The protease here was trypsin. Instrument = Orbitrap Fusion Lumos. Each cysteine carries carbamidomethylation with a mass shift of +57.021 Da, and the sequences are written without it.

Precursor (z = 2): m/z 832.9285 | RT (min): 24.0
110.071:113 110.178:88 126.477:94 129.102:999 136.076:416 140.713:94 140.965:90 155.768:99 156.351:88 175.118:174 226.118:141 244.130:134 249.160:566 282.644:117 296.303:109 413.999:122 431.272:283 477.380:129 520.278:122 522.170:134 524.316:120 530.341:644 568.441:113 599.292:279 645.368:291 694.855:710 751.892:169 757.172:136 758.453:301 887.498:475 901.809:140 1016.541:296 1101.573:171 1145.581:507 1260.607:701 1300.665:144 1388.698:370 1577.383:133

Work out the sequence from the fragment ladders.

Precursor m/z = 832.9285, charge = 2+, neutral mass = 1663.842 Da.

With water plus a proton (19.018) as the starting point, the y ladder from the C-terminus reads:
y1 175.118: +156.100 = R
y3 431.272: +256.154 = a gap that may be K + Q (this step gives no order)
y4 530.341: +99.069 = V
y5 645.368: +115.027 = D
y6 758.453: +113.085 = L/I
y7 887.498: +129.045 = E
y8 1016.541: +129.043 = E
y9 1145.581: +129.040 = E
y10 1260.607: +115.026 = D
y11 1388.698: +128.091 = K
From the last y ion to the intact peptide (MH+): 276.15 = a gap that may be L/I + Y (this step gives no order)

So far the sequence reads <gap 276.15>KDEEELDV<gap 256.154>R, with masses in place of the unread parts. L is written for L/I.

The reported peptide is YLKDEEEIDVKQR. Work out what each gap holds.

The gap of 276.15 is YL, calculated 276.147.
The gap of 256.154 is KQ, calculated 256.154.
Its calculated mass is 1663.842 Da, and the precursor gives 1663.842.

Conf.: 0.99
Peak labels: 136.076 imm Y; 175.118 y1; 244.130 int(KD); 249.160 a2; 431.272 y3; 520.278 b4; 530.341 y4; 645.368 y5; 694.855 y11++; 758.453 y6; 887.498 y7; 1016.541 y8; 1145.581 y9; 1260.607 y10; 1388.698 y11